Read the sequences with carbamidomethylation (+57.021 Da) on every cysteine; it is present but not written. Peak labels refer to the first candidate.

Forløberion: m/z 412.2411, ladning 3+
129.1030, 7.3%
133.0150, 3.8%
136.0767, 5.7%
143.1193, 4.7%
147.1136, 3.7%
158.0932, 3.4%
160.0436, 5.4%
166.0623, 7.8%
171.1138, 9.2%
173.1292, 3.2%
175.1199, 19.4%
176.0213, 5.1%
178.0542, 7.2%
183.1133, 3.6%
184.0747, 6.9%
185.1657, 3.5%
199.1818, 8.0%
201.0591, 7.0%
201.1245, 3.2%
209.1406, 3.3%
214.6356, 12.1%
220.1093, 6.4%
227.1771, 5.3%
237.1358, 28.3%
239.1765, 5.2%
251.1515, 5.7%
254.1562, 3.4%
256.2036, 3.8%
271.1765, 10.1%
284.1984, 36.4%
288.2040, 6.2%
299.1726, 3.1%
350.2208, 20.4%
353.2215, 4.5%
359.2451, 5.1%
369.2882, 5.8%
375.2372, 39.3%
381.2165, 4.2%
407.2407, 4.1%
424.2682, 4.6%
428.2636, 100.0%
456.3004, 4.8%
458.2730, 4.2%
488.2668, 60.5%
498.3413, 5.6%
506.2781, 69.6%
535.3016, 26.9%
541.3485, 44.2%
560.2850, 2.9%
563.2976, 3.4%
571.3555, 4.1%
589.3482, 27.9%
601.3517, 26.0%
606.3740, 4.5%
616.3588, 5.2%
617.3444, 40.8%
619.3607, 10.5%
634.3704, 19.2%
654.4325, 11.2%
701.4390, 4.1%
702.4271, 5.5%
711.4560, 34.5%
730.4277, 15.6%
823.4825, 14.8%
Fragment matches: nothing assigned
Best hit: unknown
Measured neutral mass: 1233.701 Da

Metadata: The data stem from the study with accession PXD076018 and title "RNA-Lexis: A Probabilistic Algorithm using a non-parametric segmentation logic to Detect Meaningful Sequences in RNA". This one is from Homo sapiens. Proteolysis: trypsin. These spectra were measured on Orbitrap Exploris 480. Peaks come from MaxQuant's processed lists, in which most multiply charged fragments are given as 1+.